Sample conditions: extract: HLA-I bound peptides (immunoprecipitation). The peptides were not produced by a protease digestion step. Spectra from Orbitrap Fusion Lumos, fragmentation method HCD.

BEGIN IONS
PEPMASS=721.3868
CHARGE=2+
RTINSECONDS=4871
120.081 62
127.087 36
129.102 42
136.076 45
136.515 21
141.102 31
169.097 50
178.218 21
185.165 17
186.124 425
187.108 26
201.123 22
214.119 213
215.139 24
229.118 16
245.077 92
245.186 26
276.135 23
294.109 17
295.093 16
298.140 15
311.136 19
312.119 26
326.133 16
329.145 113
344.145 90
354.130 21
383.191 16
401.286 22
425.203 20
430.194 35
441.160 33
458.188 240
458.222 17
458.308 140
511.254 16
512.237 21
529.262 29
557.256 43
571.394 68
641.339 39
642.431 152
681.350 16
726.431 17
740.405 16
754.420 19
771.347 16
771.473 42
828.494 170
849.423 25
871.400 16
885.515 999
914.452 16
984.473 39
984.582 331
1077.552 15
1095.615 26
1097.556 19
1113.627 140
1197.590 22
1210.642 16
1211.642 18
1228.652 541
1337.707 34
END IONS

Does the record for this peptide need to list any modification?
Negative.

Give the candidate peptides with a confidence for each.
NVDEVGGEALGRLL (prob. 0.99)

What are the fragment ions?
mz,ion
245.19,y2
401.29,y3
458.31,y4
571.39,y5
642.43,y6
771.47,y7
828.49,y8
885.52,y9
984.58,y10
1113.63,y11
1228.65,y12
214.12,b2
329.15,b3
458.19,b4
557.26,b5
1197.59,b12
1095.62,y11-H2O
1210.64,y12-H2O
311.14,b3-H2O
312.12,b3-NH3
441.16,b4-NH3
186.12,a2
430.19,a4
529.26,a5
201.12,internal EV-CO
229.12,internal EV
245.08,internal DE
326.13,internal VDE-H2O
344.15,internal VDE
1211.64,y12-H2O iso1

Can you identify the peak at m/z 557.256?
The identity of the m/z 557.256 peak is b5: the first 5 residues (NVDEV), charge 1+.

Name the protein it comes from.
Hemoglobin subunit beta (HBB, P68871), residues 20 to 33.

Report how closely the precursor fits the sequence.
Calculated m/z 721.3859 implies an error of +1.2 ppm.